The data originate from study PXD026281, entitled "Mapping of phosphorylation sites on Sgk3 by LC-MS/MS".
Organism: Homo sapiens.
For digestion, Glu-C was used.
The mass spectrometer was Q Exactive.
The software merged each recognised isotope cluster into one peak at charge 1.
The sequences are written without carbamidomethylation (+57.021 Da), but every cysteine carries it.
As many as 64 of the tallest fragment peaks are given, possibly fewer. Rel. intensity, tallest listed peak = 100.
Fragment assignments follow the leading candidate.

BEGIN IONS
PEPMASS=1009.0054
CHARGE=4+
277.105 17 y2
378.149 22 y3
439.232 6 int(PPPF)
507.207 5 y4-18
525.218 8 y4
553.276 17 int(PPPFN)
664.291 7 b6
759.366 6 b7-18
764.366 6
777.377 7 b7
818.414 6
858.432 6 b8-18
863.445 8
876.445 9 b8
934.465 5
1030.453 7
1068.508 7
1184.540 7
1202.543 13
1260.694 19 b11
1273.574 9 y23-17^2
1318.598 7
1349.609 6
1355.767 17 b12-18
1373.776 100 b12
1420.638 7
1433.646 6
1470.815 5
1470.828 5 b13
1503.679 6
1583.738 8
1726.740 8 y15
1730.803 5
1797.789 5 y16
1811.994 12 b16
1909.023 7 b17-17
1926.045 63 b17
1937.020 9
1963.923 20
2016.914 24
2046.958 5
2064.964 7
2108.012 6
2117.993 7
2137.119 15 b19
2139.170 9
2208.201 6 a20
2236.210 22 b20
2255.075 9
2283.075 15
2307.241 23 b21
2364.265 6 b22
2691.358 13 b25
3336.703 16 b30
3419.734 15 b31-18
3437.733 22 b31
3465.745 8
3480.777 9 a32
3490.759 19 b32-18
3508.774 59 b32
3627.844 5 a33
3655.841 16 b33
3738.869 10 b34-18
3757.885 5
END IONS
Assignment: SLSW[Trp->Kynurenin]ADLVQKKIPPPFNPNVAGPDDIRNFDTAFTEE (prob. 0.80); none of these (prob. 0.20)
Precursor neutral mass: 4031.992 Da